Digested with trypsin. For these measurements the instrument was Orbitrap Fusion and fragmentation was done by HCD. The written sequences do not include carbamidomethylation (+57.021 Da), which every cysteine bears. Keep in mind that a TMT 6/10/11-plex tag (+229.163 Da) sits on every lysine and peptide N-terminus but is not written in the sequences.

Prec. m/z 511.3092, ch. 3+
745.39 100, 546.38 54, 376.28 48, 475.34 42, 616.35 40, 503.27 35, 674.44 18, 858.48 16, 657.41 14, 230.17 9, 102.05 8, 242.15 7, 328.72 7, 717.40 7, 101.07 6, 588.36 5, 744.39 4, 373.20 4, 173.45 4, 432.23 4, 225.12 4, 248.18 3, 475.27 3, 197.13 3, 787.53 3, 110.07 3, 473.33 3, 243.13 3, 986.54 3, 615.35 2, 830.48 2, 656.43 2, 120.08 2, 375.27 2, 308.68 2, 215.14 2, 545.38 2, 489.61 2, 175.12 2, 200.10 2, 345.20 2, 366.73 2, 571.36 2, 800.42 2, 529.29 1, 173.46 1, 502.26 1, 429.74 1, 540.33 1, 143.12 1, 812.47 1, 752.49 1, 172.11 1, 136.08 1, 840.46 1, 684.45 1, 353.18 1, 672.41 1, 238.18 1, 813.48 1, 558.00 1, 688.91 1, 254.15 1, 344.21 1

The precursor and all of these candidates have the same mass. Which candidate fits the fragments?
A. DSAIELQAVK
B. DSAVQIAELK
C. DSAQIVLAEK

Answer: A

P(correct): 0.99
Fragment ions:
745.39	b5
546.38	y3
376.28	y1
475.34	y2
616.35	b4
503.27	b3
674.44	y4
858.48	b6
657.41	y4-NH3
230.17	whole tag
102.05	immonium E
242.15	int LQ
717.40	a5
101.07	immonium Q
588.36	a4
432.23	b2
225.12	int IE-H2O
475.27	a3
787.53	y5
243.13	int IE
986.54	b7
830.48	a6
656.43	y4-H2O
215.14	int IE-CO
200.10	int QA
345.20	b1
172.11	int QA-CO
840.46	b6-H2O
238.18	y2 2+